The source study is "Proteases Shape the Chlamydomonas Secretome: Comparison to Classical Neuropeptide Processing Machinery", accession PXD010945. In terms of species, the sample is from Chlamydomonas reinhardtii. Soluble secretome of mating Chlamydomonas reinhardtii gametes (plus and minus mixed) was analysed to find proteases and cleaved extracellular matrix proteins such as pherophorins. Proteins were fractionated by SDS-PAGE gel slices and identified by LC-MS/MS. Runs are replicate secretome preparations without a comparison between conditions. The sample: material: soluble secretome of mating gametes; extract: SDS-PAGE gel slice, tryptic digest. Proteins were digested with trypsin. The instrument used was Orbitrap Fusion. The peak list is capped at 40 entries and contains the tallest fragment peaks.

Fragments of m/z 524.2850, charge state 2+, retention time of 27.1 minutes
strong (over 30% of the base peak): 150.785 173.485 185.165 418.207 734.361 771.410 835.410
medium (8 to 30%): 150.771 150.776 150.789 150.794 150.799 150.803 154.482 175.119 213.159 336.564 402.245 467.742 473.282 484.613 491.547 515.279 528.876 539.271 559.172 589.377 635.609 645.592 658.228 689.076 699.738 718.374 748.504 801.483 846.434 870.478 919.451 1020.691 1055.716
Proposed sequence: IVTNM(ox)AVQR - 0.99
Modified residues: oxidation on M5
Chemical formula: C43H78N14O14S
Calculated mass: 1046.5543 Da
Cleavages seen: 6 of 8
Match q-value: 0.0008
Source protein: RanBD1 domain-containing protein (CHLRE_15g641000v5, A0A2K3CWV1)
Position in protein: 404-412
Species: Chlamydomonas reinhardtii
Precursor neutral mass: 1046.555 Da
Order not fixed by the main ion series: N4-M5, V7-Q8
Ion assignments: 175.119 -> y1 | 185.165 -> a2 | 213.159 -> b2 | 402.245 -> y3 | 418.207 -> y7++ | 467.742 -> y8++ | 473.282 -> y4 | 515.279 -> precursor-H2O++ | 734.361 -> y6 | 771.410 -> y7-CH4SO | 835.410 -> y7 | 870.478 -> y8-CH4SO